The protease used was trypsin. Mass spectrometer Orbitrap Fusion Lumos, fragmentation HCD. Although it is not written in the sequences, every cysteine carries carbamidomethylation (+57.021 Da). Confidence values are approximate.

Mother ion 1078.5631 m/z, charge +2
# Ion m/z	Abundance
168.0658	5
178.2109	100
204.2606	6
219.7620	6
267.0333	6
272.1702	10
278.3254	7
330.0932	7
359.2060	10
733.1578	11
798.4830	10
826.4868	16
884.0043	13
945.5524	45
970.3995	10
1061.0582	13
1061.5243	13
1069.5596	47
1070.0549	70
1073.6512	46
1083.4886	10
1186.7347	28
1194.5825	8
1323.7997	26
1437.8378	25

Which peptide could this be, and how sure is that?
EMEDTLNHLKFLNVLSPR (0.99)

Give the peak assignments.
272.1702 -> y2, 359.2060 -> y3, 798.4830 -> y7, 826.4868 -> y14++, 884.0043 -> y15++, 945.5524 -> y8, 970.3995 -> b8, 1069.5596 -> precursor-H2O++, 1070.0549 -> precursor-NH3++, 1073.6512 -> y9, 1083.4886 -> b9, 1186.7347 -> y10, 1323.7997 -> y11, 1437.8378 -> y12

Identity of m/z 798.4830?
That peak, m/z 798.4830, is y7: the last 7 residues (LNVLSPR), charge 1+.

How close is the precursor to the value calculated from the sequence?
The calculated m/z comes out at 1078.5621, for an error of +1.0 ppm.